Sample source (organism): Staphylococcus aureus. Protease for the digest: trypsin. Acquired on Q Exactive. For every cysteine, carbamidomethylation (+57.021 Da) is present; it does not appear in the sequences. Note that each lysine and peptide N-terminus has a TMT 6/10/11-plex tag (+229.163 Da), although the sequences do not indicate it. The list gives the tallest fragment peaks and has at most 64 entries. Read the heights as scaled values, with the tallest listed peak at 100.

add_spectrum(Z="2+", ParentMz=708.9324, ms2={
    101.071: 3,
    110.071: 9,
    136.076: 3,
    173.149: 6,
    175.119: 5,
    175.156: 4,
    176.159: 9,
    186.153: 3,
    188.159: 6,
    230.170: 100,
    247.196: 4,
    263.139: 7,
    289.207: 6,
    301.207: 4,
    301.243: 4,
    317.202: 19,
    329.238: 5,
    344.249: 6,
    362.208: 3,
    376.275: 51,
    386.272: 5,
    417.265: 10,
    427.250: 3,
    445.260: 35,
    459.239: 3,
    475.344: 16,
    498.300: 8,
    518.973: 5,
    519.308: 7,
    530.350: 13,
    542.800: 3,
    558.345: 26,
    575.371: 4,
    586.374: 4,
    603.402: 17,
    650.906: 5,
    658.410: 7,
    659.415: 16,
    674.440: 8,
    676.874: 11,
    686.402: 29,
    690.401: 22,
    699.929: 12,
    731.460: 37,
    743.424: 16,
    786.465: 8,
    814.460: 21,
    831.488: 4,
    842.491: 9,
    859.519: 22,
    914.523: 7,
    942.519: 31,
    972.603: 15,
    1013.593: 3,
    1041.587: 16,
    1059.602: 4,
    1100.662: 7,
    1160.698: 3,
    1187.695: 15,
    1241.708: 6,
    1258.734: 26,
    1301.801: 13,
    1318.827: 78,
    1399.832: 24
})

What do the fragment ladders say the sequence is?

The neutral mass of the precursor (m/z 708.9324, 2+) is 1415.850 Da.

y ions read from the C-terminal end; the starting point is water plus a proton (19.018):
y1 376.275: +357.257 = K(+229.16)
y2 475.344: +99.069 = V
y3 603.402: +128.058 = Q
y4 674.440: +71.038 = A
y5 731.460: +57.020 = G
y6 859.519: +128.059 = Q
y7 972.603: +113.084 = L/I
y8 1100.662: +128.059 = Q
The last y ion falls 316.20 short of MH+, which corresponds to S with the terminal +229.16

The b series is read from the N-terminus and starts from a proton (1.007):
b1 317.202: +316.195 = S with the terminal +229.16
b2 445.260: +128.058 = Q
b3 558.345: +113.085 = L/I
b4 686.402: +128.057 = Q
b5 743.424: +57.022 = G
b6 814.460: +71.036 = A
b7 942.519: +128.059 = Q
b8 1041.587: +99.068 = V
Spacing between the final b ion and MH+ minus water: 357.26 = K(+229.16)

We match the spectrum to SQLQGAQVK, calculated mass 1415.850 Da. The ladders do not distinguish L from I.

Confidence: 0.99
Annotation: {"imm Q": 101.071, "tag ion": 230.170, "a1": 289.207, "b1": 317.202, "y1": 376.275, "a2": 417.265, "b2-H2O": 427.250, "b2": 445.260, "y2": 475.344, "a3": 530.350, "b3": 558.345, "y3-NH3": 586.374, "y3": 603.402, "a4": 658.410, "y4": 674.440, "b4": 686.402, "precursor-H2O 2+": 699.929, "y5": 731.460, "b5": 743.424, "a6": 786.465, "b6": 814.460, "y6-NH3": 842.491, "y6": 859.519, "a7": 914.523, "b7": 942.519, "y7": 972.603, "a8": 1013.593, "b8": 1041.587, "y8": 1100.662}